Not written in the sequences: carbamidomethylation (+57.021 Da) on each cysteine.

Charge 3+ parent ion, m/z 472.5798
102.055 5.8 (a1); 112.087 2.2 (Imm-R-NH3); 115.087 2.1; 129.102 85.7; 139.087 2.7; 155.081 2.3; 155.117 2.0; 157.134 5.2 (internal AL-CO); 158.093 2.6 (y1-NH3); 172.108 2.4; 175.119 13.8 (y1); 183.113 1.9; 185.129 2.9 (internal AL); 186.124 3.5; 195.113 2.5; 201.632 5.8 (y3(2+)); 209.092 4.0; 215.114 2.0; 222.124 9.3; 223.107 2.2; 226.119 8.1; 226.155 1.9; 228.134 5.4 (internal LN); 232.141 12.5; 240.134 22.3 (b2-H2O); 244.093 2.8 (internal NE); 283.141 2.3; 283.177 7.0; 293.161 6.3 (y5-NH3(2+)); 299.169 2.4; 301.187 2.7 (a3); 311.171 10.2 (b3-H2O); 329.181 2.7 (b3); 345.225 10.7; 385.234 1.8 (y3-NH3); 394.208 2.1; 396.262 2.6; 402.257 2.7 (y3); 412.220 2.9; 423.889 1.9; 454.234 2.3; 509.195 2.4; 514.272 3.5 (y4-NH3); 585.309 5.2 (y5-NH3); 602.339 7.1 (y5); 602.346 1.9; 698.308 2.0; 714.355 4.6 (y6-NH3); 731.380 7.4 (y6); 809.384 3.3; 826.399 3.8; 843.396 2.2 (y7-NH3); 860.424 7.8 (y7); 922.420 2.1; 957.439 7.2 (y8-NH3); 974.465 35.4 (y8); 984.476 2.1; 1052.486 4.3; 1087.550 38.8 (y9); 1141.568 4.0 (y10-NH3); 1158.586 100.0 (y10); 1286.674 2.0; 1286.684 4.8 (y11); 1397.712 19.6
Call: EKALNEEAEARR
Conf.: near certain
Mods: none
Chemical formula: C57H98N20O22
Monoisotopic mass: 1414.7165 Da
Precursor error: +0.8 ppm
Matched intensity: 59%
Bonds covered: 9 of 11
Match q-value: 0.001
Source protein: Large ribosomal subunit protein eL19A (RPL19A, P0CX82)
Protein's organism: Saccharomyces cerevisiae
Precursor neutral mass: 1414.718 Da
Stretches of unproven order: A8-E9, A10-R11

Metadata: The sample was prepared from Saccharomyces cerevisiae. The protease here was trypsin. Measured on Q Exactive HF. Fragment peaks have been charge-reduced to 1+ wherever their charge could be determined.